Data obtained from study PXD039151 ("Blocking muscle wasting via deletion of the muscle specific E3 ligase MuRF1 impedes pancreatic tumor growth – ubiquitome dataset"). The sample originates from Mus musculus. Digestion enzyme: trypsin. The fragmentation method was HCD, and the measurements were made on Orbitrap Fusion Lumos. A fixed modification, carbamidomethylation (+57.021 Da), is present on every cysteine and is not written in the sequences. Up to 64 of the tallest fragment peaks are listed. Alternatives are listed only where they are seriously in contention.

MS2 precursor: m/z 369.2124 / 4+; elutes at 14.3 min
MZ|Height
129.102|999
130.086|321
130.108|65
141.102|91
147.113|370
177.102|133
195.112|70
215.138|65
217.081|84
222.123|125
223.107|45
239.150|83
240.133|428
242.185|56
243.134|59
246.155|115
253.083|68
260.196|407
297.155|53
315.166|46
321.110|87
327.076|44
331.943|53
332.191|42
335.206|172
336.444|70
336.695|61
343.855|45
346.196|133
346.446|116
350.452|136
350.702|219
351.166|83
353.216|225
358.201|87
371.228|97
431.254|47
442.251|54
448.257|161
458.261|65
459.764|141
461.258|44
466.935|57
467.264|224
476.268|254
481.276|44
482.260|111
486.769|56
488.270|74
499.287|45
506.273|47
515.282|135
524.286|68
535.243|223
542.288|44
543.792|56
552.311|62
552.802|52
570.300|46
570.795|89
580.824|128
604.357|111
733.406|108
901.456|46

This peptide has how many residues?
The peptide is 11 residues long.

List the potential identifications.
QKLEK[+114.0429]EKSELK, probability 90%; else QKLEKEK[+114.0429]SELK, probability 5%
The peaks do not settle the modification site.

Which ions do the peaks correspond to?
147.11 y1; 260.20 y2; 476.27 y4; 604.36 y5; 733.41 y6; 488.27 y7++; 552.80 y8++; 499.29 b4; 129.10 y1-H2O; 130.09 y1-NH3; 242.19 y2-H2O; 371.23 y3-H2O; 458.26 y4-H2O; 358.20 y6-H2O++; 543.79 y8-H2O++; 239.15 b2-H2O; 240.13 b2-NH3; 353.22 b3-NH3; 481.28 b4-H2O; 482.26 b4-NH3

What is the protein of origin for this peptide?
Myosin-4 (Myh4, Q5SX39), residues 1219 to 1229 (not unique: other genes encoding it, 2).